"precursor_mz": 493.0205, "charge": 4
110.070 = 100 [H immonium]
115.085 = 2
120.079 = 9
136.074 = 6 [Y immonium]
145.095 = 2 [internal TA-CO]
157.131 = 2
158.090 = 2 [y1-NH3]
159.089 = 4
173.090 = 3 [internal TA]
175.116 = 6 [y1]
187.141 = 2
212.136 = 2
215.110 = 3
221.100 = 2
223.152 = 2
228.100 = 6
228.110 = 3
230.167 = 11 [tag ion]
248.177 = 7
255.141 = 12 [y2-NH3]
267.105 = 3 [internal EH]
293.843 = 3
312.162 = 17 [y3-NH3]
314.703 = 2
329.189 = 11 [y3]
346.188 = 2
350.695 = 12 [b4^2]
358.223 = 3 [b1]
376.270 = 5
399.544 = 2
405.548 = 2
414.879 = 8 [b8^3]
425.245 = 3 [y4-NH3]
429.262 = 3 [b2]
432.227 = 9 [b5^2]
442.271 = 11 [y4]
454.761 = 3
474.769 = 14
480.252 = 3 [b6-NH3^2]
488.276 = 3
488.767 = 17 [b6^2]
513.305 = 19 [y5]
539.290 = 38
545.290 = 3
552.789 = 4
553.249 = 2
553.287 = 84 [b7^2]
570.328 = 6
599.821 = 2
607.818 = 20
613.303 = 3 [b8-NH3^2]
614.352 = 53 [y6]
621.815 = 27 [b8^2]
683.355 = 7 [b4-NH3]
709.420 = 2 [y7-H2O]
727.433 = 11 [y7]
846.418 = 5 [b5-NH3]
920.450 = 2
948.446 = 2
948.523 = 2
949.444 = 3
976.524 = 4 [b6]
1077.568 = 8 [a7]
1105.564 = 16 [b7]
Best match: [TMT6plex]-QARDYLEHITAIGPR
Posterior probability: 99%
Monoisotopic mass: 1968.0744 Da
Share of listed intensity explained: 75%
Bonds covered: 12 of 14
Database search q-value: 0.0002

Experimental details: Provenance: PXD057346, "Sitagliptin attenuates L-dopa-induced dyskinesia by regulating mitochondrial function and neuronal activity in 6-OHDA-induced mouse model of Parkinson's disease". organism=Mus musculus. Sample conditions: run type: fraction series; material: striatum; mixed conditions: vehicle + L-dopa and sitagliptin + L-dopa; fraction: fraction 09. Proteolysis was carried out with trypsin. The peptide ions were fragmented by HCD; the mass spectrometer was Orbitrap Exploris 240.